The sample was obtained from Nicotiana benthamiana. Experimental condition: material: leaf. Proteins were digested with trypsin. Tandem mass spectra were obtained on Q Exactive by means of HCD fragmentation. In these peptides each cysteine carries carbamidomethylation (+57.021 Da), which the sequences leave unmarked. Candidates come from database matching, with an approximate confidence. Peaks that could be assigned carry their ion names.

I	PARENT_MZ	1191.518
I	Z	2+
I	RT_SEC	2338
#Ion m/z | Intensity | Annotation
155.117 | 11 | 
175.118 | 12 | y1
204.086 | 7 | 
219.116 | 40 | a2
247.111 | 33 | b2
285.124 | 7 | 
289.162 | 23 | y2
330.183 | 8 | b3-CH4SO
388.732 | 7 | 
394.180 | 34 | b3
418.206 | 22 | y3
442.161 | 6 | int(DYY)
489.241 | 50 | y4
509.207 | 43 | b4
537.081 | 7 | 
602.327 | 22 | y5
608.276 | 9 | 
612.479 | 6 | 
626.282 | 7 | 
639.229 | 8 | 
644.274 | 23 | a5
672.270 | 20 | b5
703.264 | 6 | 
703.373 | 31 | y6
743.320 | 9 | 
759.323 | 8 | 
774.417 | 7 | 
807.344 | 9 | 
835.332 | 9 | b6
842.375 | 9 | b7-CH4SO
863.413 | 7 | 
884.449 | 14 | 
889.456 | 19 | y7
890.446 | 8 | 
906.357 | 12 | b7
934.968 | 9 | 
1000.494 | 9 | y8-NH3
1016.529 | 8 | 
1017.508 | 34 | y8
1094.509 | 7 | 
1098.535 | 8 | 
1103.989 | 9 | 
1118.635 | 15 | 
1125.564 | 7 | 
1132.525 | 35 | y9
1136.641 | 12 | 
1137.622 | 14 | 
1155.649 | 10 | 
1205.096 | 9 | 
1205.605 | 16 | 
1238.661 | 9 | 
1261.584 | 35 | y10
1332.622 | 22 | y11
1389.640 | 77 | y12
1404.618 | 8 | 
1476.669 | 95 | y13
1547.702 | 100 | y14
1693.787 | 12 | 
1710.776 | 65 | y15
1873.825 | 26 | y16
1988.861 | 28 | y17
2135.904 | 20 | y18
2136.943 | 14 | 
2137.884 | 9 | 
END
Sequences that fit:
1. M[Oxidation]VFDYYASGAEDQWTLAENR (99%)
Modifications: oxidation on M1 | Elemental formula: C105H148N26O36S | Monoisotopic mass: 2381.0270 Da | Matched intensity: 75% | Stretches of unproven order: M1-V2